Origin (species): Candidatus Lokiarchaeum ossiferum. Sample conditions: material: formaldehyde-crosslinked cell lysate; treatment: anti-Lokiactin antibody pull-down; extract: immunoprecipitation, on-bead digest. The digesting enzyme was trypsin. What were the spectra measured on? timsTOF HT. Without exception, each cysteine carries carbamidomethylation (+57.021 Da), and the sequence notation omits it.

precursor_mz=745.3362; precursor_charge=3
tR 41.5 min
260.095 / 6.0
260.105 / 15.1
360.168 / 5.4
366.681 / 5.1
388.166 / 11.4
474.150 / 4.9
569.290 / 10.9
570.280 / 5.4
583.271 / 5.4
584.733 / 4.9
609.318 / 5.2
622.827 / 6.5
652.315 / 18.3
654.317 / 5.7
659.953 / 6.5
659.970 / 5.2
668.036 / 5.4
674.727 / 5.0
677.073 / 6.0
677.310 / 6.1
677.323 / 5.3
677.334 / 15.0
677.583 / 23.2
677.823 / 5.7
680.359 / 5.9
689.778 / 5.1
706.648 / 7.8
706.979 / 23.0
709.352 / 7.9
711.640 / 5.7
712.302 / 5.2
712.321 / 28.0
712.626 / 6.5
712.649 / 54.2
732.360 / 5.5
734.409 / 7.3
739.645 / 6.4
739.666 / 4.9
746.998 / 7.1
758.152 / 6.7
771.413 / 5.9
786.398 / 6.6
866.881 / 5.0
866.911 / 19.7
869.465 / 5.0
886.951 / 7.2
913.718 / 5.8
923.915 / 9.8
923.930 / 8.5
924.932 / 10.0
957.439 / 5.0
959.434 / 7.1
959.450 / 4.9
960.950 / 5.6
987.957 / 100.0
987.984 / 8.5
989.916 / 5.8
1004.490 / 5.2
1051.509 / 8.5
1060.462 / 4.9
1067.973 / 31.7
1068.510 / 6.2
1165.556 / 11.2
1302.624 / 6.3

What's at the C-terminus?
Arginine (R)

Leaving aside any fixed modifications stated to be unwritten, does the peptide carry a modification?
No, none to report.

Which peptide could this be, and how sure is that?
VCGADCGVIHNTFAYHWAR
Match probability: 99%

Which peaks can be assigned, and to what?
260.105,b2+
360.168,a4+
366.681,y5++
388.166,b4+
569.290,y4+
583.271,y9++
712.321,y18+++
732.360,y5+
739.666,parent-NH3+++
786.398,y13++
923.930,y15++
959.450,y16++
987.957,y17++
1051.509,y8+
1067.973,y18++
1165.556,y9+
1302.624,y10+